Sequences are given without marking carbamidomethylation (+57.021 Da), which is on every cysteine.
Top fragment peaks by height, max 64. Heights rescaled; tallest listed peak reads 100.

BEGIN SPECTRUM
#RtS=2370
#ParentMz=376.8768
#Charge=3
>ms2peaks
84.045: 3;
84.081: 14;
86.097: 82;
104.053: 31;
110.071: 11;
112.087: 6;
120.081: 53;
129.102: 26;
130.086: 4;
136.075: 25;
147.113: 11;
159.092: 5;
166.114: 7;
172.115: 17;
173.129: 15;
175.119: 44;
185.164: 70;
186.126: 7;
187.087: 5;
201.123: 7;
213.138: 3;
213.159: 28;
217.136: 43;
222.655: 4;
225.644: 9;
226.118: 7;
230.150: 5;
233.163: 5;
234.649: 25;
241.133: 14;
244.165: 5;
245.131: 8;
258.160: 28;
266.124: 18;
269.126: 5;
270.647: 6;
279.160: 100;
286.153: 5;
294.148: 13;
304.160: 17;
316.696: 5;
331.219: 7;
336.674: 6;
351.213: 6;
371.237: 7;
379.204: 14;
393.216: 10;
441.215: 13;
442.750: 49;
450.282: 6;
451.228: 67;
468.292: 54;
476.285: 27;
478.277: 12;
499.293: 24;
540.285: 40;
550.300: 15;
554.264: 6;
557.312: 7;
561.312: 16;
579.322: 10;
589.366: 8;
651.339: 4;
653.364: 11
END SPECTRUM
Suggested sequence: MLVIDPERR, probability 0.95
PTMs: none
Molecular formula: C48H85N15O14S
Theoretical neutral mass: 1127.6121 Da
Error: -3.1 ppm
Neutral mass: 1127.609 Da
Labelled peaks: 84.045 = E-H2O immonium | 86.097 = L/I immonium | 104.053 = M immonium | 112.087 = R-NH3 immonium | 166.114 = y2(2+) | 175.119 = y1 | 217.136 = a2 | 245.131 = b2 | 270.647 = y4-NH3(2+) | 279.160 = y4(2+) | 331.219 = y2 | 336.674 = y5(2+) | 393.216 = y6(2+) | 442.750 = y7(2+) | 499.293 = y8(2+) | 540.285 = y4-NH3 | 557.312 = y4
Further peaks fit a co-eluting peptide: AGHLVTVFER/3 at m/z 376.88, with 266.124 = b3 | 304.160 = y2 | 451.228 = y3 | 478.277 = b5 | 550.300 = y4 | 579.322 = b6

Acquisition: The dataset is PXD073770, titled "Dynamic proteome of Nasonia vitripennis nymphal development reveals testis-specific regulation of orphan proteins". Sample from Nasonia vitripennis. The digest was prepared with trypsin. The peptides were measured on Q Exactive HF.